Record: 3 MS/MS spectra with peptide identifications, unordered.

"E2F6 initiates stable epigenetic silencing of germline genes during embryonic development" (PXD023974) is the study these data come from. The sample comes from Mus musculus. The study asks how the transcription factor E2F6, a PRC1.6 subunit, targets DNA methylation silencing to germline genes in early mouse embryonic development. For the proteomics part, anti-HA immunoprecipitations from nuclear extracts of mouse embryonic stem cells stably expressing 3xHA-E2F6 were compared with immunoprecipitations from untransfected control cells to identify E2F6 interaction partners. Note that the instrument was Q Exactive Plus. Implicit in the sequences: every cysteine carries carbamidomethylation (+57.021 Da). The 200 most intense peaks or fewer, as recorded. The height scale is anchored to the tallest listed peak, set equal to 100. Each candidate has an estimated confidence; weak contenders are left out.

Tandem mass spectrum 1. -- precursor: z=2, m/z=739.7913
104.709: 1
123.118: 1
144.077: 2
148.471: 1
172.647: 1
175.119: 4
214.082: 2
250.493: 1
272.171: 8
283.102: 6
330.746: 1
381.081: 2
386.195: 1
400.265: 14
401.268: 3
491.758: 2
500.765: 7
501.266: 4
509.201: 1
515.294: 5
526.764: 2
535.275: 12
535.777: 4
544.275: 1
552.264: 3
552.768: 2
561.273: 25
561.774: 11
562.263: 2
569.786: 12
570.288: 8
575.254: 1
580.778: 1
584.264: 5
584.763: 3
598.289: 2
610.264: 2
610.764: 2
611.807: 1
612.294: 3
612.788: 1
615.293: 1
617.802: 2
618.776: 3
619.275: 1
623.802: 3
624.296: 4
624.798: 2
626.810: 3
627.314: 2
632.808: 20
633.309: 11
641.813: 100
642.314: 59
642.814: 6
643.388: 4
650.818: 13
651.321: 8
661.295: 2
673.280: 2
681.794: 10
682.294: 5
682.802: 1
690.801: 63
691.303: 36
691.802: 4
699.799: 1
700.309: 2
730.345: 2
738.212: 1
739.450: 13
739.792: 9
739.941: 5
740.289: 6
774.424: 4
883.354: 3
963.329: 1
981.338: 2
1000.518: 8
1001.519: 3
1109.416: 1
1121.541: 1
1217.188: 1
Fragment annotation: 175.119: y1, 214.082: b3-H3PO4, 272.171: y2, 381.081: b4-H3PO4, 400.265: y3, 401.268: y3 iso1, 491.758: y8-H2O++, 500.765: y8++, 501.266: y8++ iso1, 515.294: y4, 535.275: y9-H3PO4++, 535.777: y9-H3PO4++ iso1, 575.254: y9-H2O++, 584.264: y9++, 584.763: y9++ iso1, 618.776: y10-H3PO4++, 619.275: y10-H3PO4++ iso1, 643.388: y5, 690.801: precursor-H3PO4++, 691.303: precursor-H3PO4++ iso1, 691.802: precursor-H3PO4++ iso2, 739.792: precursor++, 740.289: precursor++ iso1, 774.424: y6, 981.338: b9-H3PO4, 1000.518: y8, 1001.519: y8 iso1
Peptide: SGS[Phospho]S[Phospho]PEMKDKPR 90% / S[Phospho]GSS[Phospho]PEMKDKPR 5%
The doubt is over which residue is modified.
Modifications: phosphorylation on S3 and phosphorylation on S4 | Cleavages seen: 8 of 11 | Protein match: Serine/arginine repetitive matrix protein 2 (Srrm2, Q8BTI8)

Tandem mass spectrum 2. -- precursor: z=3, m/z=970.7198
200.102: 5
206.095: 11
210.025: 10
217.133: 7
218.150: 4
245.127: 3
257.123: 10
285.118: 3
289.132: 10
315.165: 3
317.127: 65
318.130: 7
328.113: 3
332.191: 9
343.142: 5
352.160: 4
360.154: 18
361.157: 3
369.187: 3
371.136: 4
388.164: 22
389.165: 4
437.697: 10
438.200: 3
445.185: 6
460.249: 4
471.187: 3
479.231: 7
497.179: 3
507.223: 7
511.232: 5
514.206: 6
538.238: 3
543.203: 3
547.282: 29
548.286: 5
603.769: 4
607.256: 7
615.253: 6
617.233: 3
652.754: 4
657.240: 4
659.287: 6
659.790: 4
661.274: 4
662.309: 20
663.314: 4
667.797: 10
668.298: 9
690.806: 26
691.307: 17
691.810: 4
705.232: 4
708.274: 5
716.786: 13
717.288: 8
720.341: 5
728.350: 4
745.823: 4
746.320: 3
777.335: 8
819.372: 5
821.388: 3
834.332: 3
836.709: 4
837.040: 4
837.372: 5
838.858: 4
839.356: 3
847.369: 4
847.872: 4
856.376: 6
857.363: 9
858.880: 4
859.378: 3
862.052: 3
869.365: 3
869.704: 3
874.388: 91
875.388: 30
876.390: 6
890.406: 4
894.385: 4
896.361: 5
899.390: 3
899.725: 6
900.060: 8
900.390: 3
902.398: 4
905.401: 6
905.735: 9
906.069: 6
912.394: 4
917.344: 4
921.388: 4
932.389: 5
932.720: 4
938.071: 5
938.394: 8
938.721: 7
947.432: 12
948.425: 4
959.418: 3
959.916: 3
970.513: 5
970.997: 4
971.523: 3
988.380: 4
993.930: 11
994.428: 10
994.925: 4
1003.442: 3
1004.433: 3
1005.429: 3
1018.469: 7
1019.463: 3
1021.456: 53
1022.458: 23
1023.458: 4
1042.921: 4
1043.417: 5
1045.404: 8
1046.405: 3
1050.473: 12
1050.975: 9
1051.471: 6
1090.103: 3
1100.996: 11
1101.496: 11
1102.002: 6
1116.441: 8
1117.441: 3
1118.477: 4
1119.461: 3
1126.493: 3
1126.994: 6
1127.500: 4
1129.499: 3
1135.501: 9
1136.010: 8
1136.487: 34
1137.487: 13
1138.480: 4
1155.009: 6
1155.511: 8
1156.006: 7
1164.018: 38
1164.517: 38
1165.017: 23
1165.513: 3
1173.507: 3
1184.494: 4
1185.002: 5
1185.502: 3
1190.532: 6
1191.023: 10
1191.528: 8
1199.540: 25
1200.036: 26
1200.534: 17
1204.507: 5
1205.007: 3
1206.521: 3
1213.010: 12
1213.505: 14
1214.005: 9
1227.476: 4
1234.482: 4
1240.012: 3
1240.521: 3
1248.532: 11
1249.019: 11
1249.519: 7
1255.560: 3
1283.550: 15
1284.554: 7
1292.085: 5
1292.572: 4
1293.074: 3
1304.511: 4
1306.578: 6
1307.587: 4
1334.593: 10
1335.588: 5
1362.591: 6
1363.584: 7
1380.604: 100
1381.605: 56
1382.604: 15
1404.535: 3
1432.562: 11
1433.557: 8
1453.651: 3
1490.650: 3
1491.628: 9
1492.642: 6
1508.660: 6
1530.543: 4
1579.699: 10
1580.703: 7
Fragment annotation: 200.102: internal QA, 217.133: internal PF-CO, 218.150: y2, 245.127: internal PF, 257.123: internal GQA, 289.132: a3, 315.165: y3-NH3, 317.127: b3, 318.130: b3 iso1, 328.113: internal PDD, 332.191: y3, 360.154: internal PFD, 361.157: internal PFD iso1, 371.136: b4-NH3, 388.164: b4, 389.165: b4 iso1, 437.697: y8++, 438.200: y8++ iso1, 445.185: b5, 460.249: y4, 507.223: internal PFDF, 511.232: y9++, 514.206: b6-H3PO4, 543.203: internal PDDSQ, 547.282: y5, 548.286: y5 iso1, 615.253: b7-H3PO4, 617.233: b12-H3PO4++, 652.754: b13-H3PO4++, 657.240: internal PDDSQN, 662.309: y6, 663.314: y6 iso1, 690.806: y12++, 691.307: y12++ iso1, 691.810: y12++ iso2, 716.786: b14-H3PO4++, 717.288: b14-H3PO4++ iso1, 745.823: y13-H2O++, 746.320: y13-H2O++ iso1, 777.335: y7, 856.376: y8-H2O, 857.363: y8-NH3, 858.880: y15++, 859.378: y15++ iso1, 874.388: y8, 875.388: y8 iso1, 876.390: y8 iso2, 896.361: b17-H3PO4++, 902.398: y16++, 959.418: y17++, 959.916: y17++ iso1, 993.930: y18-H3PO4++, 994.428: y18-H3PO4++ iso1, 994.925: y18-H3PO4++ iso2, 1003.442: y9-H2O, 1004.433: y9-NH3, 1005.429: y9-NH3 iso1, 1021.456: y9, 1022.458: y9 iso1, 1023.458: y9 iso2, 1042.921: y18++, 1043.417: y18++ iso1, 1050.473: y19-H3PO4++, 1050.975: y19-H3PO4++ iso1, 1051.471: y19-H3PO4++ iso2, 1100.996: y20-H3PO4++, 1101.496: y20-H3PO4++ iso1, 1102.002: y20-H3PO4++ iso2, 1118.477: y10-H2O, 1119.461: y10-NH3, 1136.487: y10, 1137.487: y10 iso1, 1138.480: y10 iso2, 1184.494: y21-H3PO4++, 1185.002: y21-H3PO4++ iso1, 1185.502: y21-H3PO4++ iso2, 1213.010: y22-H3PO4++, 1213.505: y22-H3PO4++ iso1, 1214.005: y22-H3PO4++ iso2, 1248.532: y23-H3PO4++, 1249.019: y23-H3PO4++ iso1, 1249.519: y23-H3PO4++ iso2, 1283.550: y11, 1284.554: y11 iso1, 1304.511: b13-H3PO4, 1362.591: y12-H2O, 1363.584: y12-NH3, 1380.604: y12, 1381.605: y12 iso1, 1382.604: y12 iso2, 1432.562: b14-H3PO4, 1433.557: b14-H3PO4 iso1, 1490.650: y13-H2O, 1491.628: y13-NH3, 1492.642: y13-NH3 iso1, 1508.660: y13, 1530.543: b14, 1579.699: y14, 1580.703: y14 iso1
Peptide: MGQAGS[Phospho]TIS[Phospho]NSHAQPFDFPDDSQNAK 90% / MGQAGST[Phospho]IS[Phospho]NSHAQPFDFPDDSQNAK 5%
The doubt is over which residue is modified.
Modifications: phosphorylation on S6 and phosphorylation on S9 | Cleavages seen: 20 of 25 | Protein match: Gap junction alpha-1 protein (Gja1, P23242)

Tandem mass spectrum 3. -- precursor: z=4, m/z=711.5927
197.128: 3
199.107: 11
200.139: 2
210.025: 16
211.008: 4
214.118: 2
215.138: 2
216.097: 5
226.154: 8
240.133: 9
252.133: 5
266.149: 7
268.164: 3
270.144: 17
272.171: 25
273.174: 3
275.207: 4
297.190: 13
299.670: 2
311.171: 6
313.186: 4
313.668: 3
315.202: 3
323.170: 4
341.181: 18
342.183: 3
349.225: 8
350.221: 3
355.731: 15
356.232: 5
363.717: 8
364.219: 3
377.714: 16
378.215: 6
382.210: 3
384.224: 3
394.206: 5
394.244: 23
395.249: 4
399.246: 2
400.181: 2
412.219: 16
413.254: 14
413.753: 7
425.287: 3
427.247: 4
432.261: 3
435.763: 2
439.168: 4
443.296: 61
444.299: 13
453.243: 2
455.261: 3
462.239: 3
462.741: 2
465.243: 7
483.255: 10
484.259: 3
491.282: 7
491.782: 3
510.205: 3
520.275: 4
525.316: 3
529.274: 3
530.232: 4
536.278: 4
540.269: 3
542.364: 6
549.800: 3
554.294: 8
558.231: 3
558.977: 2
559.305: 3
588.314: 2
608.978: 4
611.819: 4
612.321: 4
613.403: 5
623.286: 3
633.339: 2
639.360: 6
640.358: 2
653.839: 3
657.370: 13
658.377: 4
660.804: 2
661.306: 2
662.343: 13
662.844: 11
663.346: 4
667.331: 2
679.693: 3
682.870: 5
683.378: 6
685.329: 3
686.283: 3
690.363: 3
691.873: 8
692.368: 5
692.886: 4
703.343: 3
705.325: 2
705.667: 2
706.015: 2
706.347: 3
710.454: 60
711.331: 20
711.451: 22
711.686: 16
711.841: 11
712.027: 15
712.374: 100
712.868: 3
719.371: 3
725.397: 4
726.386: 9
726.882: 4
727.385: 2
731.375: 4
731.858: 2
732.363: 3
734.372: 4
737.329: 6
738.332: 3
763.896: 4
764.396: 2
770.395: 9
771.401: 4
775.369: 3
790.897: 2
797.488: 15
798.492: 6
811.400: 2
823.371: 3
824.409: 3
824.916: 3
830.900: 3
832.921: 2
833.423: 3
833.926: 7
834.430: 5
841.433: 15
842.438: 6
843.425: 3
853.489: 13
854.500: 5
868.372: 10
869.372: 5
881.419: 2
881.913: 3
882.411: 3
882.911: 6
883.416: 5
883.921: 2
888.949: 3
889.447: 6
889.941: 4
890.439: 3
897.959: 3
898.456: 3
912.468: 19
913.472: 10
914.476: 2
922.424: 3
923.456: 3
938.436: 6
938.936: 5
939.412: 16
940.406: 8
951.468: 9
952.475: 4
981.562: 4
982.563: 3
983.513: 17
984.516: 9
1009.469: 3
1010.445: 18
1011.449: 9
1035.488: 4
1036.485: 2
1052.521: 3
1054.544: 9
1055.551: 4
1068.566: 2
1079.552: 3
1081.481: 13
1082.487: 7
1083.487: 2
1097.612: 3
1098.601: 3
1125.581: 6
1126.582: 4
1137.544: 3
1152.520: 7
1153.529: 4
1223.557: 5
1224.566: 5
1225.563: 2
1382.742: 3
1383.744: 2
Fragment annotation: 226.154: b2, 266.149: internal PPA, 268.164: internal PAV, 275.207: y2, 297.190: internal PAK, 355.731: y7++, 356.232: y7++ iso1, 377.714: b8-H3PO4++, 378.215: b8-H3PO4++ iso1, 394.244: b4, 395.249: b4 iso1, 399.246: y8++, 400.181: internal PSTN, 412.219: internal PVQS, 425.287: y4-H2O, 427.247: b9-H3PO4++, 443.296: y4, 444.299: y4 iso1, 540.269: b10++, 542.364: y5, 558.231: internal PPS[Phospho]PV, 613.403: y6, 657.370: b7-H3PO4, 658.377: b7-H3PO4 iso1, 682.870: y13-H2O++, 683.378: y13-H2O++ iso1, 686.283: internal PPS[Phospho]PVQ, 691.873: y13++, 692.368: y13++ iso1, 726.386: y14-H3PO4++, 726.882: y14-H3PO4++ iso1, 727.385: y14-H3PO4++ iso2, 737.329: b7-H2O, 738.332: b7-H2O iso1, 775.369: y14++, 797.488: y8, 798.492: y8 iso1, 833.926: y16-H3PO4++, 834.430: y16-H3PO4++ iso1, 853.489: b9-H3PO4, 854.500: b9-H3PO4 iso1, 881.913: b17-H3PO4++, 882.411: b17-H3PO4++ iso1, 882.911: y16++, 883.416: y16++ iso1, 883.921: y16++ iso2, 897.959: y17-H3PO4++, 898.456: y17-H3PO4++ iso1, 938.436: y17-NH3++, 938.936: y17-NH3++ iso1, 951.468: b9, 952.475: b9 iso1, 1097.612: y10, 1098.601: y10 iso1, 1382.742: y13, 1383.744: y13 iso1
Peptide: KPPAPPS[Phospho]PVQSQS[Phospho]PSTNWSPAVPAKK 95%
Modifications: phosphorylation on S7 and phosphorylation on S13 | Cleavages seen: 13 of 25 | Protein match: Serine/arginine repetitive matrix protein 1 (Srrm1, Q52KI8)